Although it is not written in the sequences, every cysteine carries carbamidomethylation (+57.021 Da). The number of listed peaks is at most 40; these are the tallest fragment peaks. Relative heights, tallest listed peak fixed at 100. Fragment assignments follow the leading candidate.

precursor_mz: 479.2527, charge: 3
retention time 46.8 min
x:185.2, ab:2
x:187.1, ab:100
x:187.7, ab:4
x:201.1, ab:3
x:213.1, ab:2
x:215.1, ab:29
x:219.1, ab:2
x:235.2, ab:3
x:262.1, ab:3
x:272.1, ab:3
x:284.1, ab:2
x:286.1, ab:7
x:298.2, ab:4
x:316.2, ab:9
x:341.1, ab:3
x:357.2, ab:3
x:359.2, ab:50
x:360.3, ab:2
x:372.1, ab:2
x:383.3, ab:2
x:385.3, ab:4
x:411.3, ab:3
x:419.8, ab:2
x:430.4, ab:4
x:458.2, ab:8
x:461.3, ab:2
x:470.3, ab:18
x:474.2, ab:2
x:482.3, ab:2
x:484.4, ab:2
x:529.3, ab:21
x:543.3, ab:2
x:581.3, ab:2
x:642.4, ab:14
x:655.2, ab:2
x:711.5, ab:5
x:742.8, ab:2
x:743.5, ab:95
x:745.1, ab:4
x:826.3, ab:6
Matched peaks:
- y6, 642.4
- y2-NH3, 215.1
- y3-NH3, 316.2
Suggested sequence: WNELGGHVIPTGR
Estimated confidence: good
Mods: none
Monoisotopic mass: 1434.7368 Da
Matched intensity: 12%
Cleavages seen: 1 of 12
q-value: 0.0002
Taxon: Mus musculus
Precursor neutral mass: 1434.736 Da
Residues whose order the peaks leave open: W1-H7, V8-R13

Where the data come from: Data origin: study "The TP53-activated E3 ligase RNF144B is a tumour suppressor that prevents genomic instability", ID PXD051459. The sample was taken from Mus musculus. Conditions of this sample: material: oncogene-expressing (E1A, HRas G12V) mouse embryonic fibroblasts; genotype: control shRNA (Renilla); medium: DMEM with 10% FBS. Cleaved with trypsin. Mass spectrometer Orbitrap Eclipse, fragmentation HCD. Fragments were measured at unit resolution, so match them within 0.5 m/z.